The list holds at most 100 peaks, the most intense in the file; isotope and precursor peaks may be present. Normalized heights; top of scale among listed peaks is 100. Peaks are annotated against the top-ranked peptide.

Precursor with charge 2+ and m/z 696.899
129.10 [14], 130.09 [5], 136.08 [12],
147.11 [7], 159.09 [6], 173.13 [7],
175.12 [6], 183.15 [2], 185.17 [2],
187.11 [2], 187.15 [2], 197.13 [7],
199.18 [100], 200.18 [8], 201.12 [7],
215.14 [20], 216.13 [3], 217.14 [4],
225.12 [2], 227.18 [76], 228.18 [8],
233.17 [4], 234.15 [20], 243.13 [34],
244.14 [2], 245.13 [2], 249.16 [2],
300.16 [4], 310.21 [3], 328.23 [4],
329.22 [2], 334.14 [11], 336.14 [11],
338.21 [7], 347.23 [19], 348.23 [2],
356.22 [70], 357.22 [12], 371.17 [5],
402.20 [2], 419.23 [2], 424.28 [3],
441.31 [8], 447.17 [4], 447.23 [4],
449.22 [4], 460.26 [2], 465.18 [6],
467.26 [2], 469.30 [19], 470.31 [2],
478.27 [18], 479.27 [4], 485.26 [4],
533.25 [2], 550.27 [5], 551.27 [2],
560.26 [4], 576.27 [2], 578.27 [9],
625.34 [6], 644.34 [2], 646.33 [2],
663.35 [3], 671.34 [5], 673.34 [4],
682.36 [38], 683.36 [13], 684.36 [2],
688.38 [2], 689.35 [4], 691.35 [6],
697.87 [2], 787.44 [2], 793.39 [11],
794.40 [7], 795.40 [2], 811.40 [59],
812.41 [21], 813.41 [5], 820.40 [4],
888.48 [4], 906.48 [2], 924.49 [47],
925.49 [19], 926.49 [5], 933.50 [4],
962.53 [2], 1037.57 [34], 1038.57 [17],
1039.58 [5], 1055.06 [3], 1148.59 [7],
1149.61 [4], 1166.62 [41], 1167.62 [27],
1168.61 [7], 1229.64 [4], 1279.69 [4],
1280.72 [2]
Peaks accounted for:
  147.11 y1+
  234.15 y2+
  347.23 y3+
  478.27 y4+
  625.34 y5+
  682.36 y6+
  811.40 y7+
  924.49 y8+
  1037.57 y9+
  1166.62 y10+
  1279.69 y11+
  227.18 b2+
  356.22 b3+
  469.30 b4+
  129.10 y1-H2O+
  130.09 y1-NH3+
  216.13 y2-H2O+
  329.22 y3-H2O+
  460.26 y4-H2O+
  793.39 y7-H2O+
  906.48 y8-H2O+
  338.21 b3-H2O+
  199.18 a2+
  328.23 a3+
  441.31 a4+
  688.38 precursor-NH3++
  173.13 int(LS-CO)
  201.12 int(LS)
  215.14 int(LE-CO)
  217.14 int(ML-CO)
  225.12 int(LE-H2O)
  243.13 int(LE)
  245.13 int(ML)
  300.16 int(IEG)
  334.14 int(EGF)
  336.14 int(GFM)
  447.23 int(IEGF)
  449.22 int(GFML)
  465.18 int(EGFM)
  200.18 a2+ iso1
  228.18 b2+ iso1
  244.14 int(LE) iso1
  348.23 y3+ iso1
  357.22 b3+ iso1
  470.31 b4+ iso1
  479.27 y4+ iso1
  683.36 y6+ iso1
  684.36 y6+ iso2
  794.40 y7-H2O+ iso1
  795.40 y7-H2O+ iso2
  812.41 y7+ iso1
  813.41 y7+ iso2
  925.49 y8+ iso1
  926.49 y8+ iso2
  1038.57 y9+ iso1
  1039.58 y9+ iso2
  1167.62 y10+ iso1
Best candidate: LLELIEGFMLSK (prob. 99%)
Modifications: none
Elemental formula: C65H109N13O18S
Calculated monoisotopic mass: 1391.7734 Da
Share of listed intensity explained: 84%
Cleavages seen: 11 of 11
Protein match: Probable bifunctional dTTP/UTP pyrophosphatase/methyltransferase protein (ASMTL, O95671)
Location: 288-299
Species: Homo sapiens
Precursor neutral mass: 1391.783 Da
Stretches of unproven order: none

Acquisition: The biological material was derived from Homo sapiens. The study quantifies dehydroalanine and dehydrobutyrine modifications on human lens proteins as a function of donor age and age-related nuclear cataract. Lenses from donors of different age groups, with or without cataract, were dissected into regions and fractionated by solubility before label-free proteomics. The protease here was trypsin. The fragmentation method was HCD, and the measurements were made on Q Exactive.